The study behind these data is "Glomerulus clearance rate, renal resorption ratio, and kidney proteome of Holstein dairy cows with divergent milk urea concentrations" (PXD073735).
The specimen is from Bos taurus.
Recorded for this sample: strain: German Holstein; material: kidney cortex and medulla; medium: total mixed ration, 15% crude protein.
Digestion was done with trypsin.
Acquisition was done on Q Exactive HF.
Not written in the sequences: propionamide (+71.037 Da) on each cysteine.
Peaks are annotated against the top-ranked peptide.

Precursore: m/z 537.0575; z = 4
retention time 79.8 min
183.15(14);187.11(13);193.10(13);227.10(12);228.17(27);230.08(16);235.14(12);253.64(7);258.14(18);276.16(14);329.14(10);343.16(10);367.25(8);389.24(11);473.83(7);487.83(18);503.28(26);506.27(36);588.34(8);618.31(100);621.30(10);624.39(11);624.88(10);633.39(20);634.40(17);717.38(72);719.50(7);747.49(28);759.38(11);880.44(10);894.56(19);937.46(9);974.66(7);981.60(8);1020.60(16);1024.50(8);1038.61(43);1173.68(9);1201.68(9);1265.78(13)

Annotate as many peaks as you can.
228.17 -> b2; 230.08 -> DN internal; 258.14 -> y2-H2O; 276.16 -> y2; 329.14 -> VDN internal; 343.16 -> DNL internal; 367.25 -> PIR internal; 389.24 -> y3; 487.83 -> b9^2; 503.28 -> y4; 618.31 -> y5; 624.39 -> b12-H2O^2; 624.88 -> b12-NH3^2; 633.39 -> b12^2; 634.40 -> PIRPIG internal; 717.38 -> y6; 880.44 -> y7; 937.46 -> y8; 974.66 -> b9; 1024.50 -> y9; 1265.78 -> b12

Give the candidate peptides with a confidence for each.
- VKPIRPIGIFSGYVDNLEK: confident

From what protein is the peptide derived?
medium-chain acyl-CoA ligase (ACSM2B, A0AAA9T6J3), residues 415 to 433; it is shared, with other genes numbering 1.

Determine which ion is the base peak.
The peak at m/z 618.31 comes from y5, that is, the last 5 residues (DNLEK), charge 1+.

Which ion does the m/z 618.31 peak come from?
m/z 618.31 represents y5, namely the last 5 residues (DNLEK), charge 1+.

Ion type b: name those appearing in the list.
b2, b9 and b12.